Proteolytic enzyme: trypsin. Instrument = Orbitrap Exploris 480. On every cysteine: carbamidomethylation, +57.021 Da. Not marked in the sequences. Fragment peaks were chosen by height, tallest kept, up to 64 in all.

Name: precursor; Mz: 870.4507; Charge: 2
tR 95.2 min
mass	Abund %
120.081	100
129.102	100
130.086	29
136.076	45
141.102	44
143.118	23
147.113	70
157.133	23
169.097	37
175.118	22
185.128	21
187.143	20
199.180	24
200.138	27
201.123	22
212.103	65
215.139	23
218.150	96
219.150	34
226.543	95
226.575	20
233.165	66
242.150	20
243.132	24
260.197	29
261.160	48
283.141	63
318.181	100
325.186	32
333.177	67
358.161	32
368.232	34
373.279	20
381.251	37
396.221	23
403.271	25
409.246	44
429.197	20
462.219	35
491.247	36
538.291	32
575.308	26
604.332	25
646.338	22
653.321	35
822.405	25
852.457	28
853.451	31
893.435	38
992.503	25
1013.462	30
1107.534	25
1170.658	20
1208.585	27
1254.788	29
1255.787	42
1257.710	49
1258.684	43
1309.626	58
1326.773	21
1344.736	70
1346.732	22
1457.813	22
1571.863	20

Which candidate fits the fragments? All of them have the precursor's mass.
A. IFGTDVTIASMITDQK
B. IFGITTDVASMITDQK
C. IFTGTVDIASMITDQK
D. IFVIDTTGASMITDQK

Answer: B
Looking at matched b and y ions, we get 7 for A, 11 for B, 6 for C and 6 for D.

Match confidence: very high
Fragment ions: 120.081: imm(F), 129.102: y1-H2O, 130.086: y1-NH3, 147.113: y1, 233.165: a2, 261.160: b2, 318.181: b3, 491.247: y4, 604.332: y5, 822.405: y7, 893.435: y8, 992.503: y9, 1107.534: y10, 1208.585: y11, 1309.626: y12